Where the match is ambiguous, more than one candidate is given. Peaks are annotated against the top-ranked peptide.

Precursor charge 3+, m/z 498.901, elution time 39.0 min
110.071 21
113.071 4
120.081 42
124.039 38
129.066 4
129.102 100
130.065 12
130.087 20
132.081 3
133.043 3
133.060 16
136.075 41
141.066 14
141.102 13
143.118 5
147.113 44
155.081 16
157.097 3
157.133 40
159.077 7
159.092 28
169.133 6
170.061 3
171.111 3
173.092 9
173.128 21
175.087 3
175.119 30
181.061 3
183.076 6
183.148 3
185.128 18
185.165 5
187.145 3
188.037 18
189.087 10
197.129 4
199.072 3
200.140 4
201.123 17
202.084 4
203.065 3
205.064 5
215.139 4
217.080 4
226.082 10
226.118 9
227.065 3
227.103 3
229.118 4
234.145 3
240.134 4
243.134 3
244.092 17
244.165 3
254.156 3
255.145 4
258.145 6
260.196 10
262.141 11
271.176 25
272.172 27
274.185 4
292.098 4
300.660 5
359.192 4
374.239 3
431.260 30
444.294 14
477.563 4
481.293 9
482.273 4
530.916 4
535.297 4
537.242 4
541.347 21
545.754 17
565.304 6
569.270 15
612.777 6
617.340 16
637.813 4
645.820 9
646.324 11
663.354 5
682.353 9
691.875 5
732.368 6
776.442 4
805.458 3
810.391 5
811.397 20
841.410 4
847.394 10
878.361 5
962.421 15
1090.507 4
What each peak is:
y(1)-H2O 129.102
y(1)-NH3 130.087
b(2)-CH4SO 141.066
y(1) 147.113
immonium W 159.092
b(2) 205.064
y(2) 260.196
b(3) 292.098
y(5)-NH3 2+ 300.660
y(3) 374.239
y(4) 431.260
y(5) 617.340
y(11) 2+ 645.820
y(11) 2+ iso1 646.324
y(6) 732.368
y(7) 847.394
b(8) 878.361
y(8) 962.421
y(9) 1090.507
Proposed peptides:
1. GM(+15.99)SLKDDDWGNIK, 99%
Modifications: oxidation on M2; Monoisotopic mass: 1493.6820 Da; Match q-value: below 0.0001; Residues the ladder does not order: G1-M2

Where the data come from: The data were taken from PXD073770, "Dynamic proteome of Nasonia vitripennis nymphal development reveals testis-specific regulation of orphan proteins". Source organism: Nasonia vitripennis. Digestion protease: trypsin. Analysis was carried out on Q Exactive HF.